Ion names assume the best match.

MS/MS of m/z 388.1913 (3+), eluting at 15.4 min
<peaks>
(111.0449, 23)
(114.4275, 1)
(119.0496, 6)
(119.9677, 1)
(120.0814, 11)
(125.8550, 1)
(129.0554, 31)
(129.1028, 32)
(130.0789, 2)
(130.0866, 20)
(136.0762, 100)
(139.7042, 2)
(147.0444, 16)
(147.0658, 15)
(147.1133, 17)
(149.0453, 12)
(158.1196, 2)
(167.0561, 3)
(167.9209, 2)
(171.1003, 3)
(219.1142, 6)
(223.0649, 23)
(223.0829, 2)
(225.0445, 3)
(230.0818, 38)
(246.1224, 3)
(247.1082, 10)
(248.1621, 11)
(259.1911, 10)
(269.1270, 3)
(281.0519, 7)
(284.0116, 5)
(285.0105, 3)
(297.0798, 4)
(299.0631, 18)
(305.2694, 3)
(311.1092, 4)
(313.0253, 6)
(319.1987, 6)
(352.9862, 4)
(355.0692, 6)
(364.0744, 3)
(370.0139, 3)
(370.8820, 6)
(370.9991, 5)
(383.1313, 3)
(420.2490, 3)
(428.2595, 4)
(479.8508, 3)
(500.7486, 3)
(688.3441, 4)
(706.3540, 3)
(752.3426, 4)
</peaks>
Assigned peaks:
* 120.0814 = F immonium
* 129.1028 = y1-H2O
* 130.0866 = y1-NH3
* 136.0762 = Y immonium
* 147.1133 = y1
* 247.1082 = b2-CH4SO
* 248.1621 = y2
* 311.1092 = b2
* 319.1987 = y3
* 420.2490 = y4
Proposed sequence: YM(+15.99)ERFTATK - firm, 99%
Mods: oxidation on M2
Precursor error: +2.8 ppm
Share of listed intensity explained: 41%
Source protein: Leucine-rich repeat-containing protein 57 (LRRC57, Q8N9N7)
Residues: 227-235

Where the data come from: This sample is of Homo sapiens origin. Digestion of the proteins employed trypsin. Tandem mass spectra were obtained by HCD.